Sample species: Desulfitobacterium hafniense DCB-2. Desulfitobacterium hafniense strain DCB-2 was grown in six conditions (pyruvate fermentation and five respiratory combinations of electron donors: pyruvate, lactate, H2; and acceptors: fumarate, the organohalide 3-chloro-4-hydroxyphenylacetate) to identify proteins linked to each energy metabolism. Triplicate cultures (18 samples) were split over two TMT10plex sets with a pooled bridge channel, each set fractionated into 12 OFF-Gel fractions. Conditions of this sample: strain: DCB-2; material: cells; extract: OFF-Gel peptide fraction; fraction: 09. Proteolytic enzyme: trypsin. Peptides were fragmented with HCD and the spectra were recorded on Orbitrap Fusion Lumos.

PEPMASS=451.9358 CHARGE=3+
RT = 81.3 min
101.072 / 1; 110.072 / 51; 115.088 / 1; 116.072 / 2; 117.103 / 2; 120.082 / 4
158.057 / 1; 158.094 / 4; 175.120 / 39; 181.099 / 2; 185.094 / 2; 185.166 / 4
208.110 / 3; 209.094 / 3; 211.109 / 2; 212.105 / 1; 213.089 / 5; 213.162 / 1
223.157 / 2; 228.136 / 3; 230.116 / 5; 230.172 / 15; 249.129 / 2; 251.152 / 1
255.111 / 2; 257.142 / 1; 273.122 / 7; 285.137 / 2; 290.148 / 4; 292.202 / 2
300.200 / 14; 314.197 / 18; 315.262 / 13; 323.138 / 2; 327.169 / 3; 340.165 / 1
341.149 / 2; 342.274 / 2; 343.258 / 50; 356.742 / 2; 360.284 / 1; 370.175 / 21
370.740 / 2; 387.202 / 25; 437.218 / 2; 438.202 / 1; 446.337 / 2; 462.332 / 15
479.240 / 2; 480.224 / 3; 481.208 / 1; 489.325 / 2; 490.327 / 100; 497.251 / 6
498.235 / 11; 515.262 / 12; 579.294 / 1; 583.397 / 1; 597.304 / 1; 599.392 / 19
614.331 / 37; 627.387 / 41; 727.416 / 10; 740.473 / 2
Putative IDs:
1. [TMT6plex]-LFHIVQPDR 99%
Mods: a TMT 6/10/11-plex tag on the N-terminus; Calculated mass: 1352.7768 Da; Precursor mass error: +6.5 ppm; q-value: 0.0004
Labelled peaks: 490.327 b2 | 110.072 H immonium | 343.258 b1 | 627.387 b3 | 175.120 y1 | 614.331 y5 | 387.202 y3 | 370.175 y3-NH3 | 599.392 a3 | 314.197 b3^2 | 462.332 a2 | 230.172 tag ion | 315.262 a1 | 515.262 y4 | 498.235 y4-NH3 | 727.416 y6 | 273.122 y2-NH3 | 497.251 y4-H2O | 213.089 internal-PD | 158.094 y1-NH3 | 185.166 internal-IV-CO | 120.082 F immonium | 290.148 y2 | 228.136 internal-VQ | 223.157 internal-HI-CO | 249.129 y4-H2O^2 | 341.149 internal-QPD | 370.740 b4^2 | 740.473 b4 | 285.137 internal-FH | 185.094 internal-PD-CO | 257.142 internal-FH-CO | 597.304 y5-NH3 | 213.162 internal-IV | 251.152 internal-HI | 101.072 Q immonium